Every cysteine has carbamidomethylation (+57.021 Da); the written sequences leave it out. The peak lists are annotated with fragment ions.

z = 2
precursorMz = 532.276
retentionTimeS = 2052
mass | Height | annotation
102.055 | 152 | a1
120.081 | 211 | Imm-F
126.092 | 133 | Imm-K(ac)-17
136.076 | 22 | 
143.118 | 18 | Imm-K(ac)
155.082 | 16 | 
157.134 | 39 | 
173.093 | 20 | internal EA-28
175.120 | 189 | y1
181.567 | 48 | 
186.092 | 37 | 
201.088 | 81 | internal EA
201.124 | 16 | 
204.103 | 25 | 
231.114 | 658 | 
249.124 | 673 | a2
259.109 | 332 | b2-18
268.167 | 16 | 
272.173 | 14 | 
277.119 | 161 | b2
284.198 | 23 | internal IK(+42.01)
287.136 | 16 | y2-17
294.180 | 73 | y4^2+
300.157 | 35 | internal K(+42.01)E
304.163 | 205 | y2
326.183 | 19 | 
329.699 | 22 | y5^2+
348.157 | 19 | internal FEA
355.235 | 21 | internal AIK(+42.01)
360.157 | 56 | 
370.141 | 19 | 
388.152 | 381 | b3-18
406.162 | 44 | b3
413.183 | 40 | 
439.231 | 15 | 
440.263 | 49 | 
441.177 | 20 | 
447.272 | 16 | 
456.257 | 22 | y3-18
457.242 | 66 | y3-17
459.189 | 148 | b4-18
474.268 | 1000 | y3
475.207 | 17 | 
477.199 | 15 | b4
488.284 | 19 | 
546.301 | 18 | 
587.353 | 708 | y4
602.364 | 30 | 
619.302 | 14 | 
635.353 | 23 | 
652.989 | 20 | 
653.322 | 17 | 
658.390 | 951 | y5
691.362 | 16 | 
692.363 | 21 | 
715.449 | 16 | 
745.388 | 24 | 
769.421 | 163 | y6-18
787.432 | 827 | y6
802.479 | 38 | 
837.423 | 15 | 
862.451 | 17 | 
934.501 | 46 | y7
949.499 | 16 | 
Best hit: EFEAIK(+42.01)ER (near certain)
Modifications: acetylation on K6; Protein's organism: Saccharomyces cerevisiae; Order taken from the database: none

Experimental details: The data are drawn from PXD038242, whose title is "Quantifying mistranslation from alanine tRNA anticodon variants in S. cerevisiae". Sample source (organism): Saccharomyces cerevisiae. The study measures how much alanine is wrongly incorporated into yeast proteins when cells express one of 57 alanine tRNAs with altered anticodons. Each strain carries a single-copy plasmid with one tRNA variant under doxycycline induction, and the proteome is analysed by LC-MS/MS to detect substitutions of the codon-specified amino acid by alanine. Sample conditions: material: cells; medium: medium lacking leucine and uracil. Proteins were digested with trypsin. MS/MS on Orbitrap Eclipse, fragmentation by HCD.